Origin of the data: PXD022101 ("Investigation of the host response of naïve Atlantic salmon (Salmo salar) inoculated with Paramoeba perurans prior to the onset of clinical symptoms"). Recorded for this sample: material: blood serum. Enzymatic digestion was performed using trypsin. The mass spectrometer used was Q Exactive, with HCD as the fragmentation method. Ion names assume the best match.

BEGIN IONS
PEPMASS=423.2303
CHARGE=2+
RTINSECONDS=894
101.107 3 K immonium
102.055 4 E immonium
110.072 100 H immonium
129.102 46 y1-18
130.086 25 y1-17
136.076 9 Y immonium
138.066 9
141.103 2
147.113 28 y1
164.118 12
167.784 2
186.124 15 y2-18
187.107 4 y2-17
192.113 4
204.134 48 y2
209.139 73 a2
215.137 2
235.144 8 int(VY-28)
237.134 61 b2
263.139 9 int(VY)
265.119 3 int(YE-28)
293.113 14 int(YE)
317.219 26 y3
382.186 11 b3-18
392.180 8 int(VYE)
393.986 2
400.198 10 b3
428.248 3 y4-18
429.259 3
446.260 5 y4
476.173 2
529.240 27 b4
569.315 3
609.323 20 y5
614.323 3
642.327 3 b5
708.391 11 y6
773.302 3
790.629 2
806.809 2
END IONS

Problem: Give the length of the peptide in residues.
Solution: Residue count: 7.

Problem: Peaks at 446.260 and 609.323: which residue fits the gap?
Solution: Gap 163.063: tyrosine (Y), residue mass 163.063.

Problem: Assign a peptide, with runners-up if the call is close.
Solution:
1) HVYEIGK - 99%

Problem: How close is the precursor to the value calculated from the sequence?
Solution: Since the calculated m/z is 423.2294, the error works out to +2.1 ppm.